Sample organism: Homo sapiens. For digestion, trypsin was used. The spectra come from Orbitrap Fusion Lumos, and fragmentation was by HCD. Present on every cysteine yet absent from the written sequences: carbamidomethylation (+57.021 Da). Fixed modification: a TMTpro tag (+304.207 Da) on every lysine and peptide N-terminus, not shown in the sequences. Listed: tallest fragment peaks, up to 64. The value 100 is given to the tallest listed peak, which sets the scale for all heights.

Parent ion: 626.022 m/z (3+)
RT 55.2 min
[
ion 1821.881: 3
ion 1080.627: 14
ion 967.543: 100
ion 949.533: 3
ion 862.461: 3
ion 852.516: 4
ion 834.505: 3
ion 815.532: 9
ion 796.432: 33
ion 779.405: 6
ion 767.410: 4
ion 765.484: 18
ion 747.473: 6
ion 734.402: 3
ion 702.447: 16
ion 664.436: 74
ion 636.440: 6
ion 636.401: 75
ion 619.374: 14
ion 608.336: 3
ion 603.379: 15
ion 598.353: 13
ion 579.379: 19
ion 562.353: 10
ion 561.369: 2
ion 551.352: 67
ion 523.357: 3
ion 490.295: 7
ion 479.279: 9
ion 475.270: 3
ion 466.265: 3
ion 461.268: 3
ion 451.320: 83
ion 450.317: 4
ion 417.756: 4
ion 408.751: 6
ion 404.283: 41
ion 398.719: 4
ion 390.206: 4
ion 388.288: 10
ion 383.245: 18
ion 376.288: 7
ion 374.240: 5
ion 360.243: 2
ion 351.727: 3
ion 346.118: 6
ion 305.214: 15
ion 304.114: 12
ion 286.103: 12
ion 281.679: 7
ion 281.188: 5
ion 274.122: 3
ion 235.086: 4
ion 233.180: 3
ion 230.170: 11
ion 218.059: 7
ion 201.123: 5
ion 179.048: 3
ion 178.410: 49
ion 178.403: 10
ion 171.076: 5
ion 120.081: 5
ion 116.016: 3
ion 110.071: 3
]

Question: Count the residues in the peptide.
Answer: Residue count: 11.

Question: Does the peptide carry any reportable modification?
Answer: None to report.

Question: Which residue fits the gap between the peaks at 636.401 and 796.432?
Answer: The match is cysteine (C) with carbamidomethylation: gap 160.031, residue mass 160.031.

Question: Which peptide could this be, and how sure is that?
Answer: {"VFITSDLCGQK": "99%"}

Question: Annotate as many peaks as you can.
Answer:
120.081: immonium F
218.059: int. CG
274.122: int. LC
281.679: y2-NH3++
286.103: int. TSD-H2O
304.114: int. TSD
305.214: cleaved tag
346.118: int. CGQ
376.288: a1+
390.206: y4-NH3++
398.719: y4++
404.283: b1+
451.320: y1+
523.357: a2+
551.352: b2+
561.369: y2-H2O+
562.353: y2-NH3+
579.379: y2+
619.374: y3-NH3+
636.401: y3+
636.440: a3+
664.436: b3+
747.473: b4-H2O+
765.484: b4+
779.405: y4-NH3+
796.432: y4+
834.505: b5-H2O+
852.516: b5+
949.533: b6-H2O+
967.543: b6+
1080.627: b7+

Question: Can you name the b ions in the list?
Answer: b1, b2, b3, b4, b5, b6 and b7.

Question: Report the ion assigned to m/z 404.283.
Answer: m/z 404.283 is assigned as b1+, that is, the first residue (V), charge 1+.